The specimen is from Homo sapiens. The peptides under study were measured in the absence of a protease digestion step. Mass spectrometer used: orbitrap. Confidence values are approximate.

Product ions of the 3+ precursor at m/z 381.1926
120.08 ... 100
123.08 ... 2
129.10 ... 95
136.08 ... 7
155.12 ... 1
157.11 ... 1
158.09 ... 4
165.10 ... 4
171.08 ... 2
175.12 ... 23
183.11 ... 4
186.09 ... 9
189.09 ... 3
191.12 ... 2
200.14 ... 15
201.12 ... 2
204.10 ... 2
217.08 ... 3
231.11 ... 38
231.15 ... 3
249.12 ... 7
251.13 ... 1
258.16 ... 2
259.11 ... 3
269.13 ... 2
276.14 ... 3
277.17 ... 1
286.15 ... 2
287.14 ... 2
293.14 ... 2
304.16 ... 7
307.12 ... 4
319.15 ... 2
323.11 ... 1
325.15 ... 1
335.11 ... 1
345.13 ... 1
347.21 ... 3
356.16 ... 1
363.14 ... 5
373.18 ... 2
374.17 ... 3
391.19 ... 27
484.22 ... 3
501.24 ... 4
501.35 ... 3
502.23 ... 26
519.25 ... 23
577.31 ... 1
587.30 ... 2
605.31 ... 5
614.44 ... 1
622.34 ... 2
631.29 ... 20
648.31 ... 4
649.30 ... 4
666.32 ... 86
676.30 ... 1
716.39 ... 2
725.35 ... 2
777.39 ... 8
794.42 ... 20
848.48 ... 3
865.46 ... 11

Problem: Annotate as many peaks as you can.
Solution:
mz,ion
175.12,y1 +R
304.16,y2 +E
391.19,y3 +S
519.25,y4 +Q
666.32,y5 +F
794.42,y6 +K
865.46,y7 +A
157.11,y1-18
158.09,y1-17
286.15,y2-18
287.14,y2-17
373.18,y3-18
374.17,y3-17
501.24,y4-18
502.23,y4-17
251.13,y4-18^2
648.31,y5-18
649.30,y5-17
325.15,y5-17^2
777.39,y6-17
259.11,b2-18
605.31,b5-18
249.12,a2
189.09,int. SE-28
200.14,int. AK
217.08,int. SE
276.14,int. FQ
347.21,int. FAK
120.08,F immonium

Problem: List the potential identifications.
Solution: EFAKFQSER [99%]

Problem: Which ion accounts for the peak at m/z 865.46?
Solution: m/z: 865.46 | Ion: y7 | Description: the last 7 residues (AKFQSER), charge 1+

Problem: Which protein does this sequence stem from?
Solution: Integrin beta-5 (ITGB5, P18084), residues 753 to 761.

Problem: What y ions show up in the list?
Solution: y1, y2, y3, y4, y5, y6 and y7.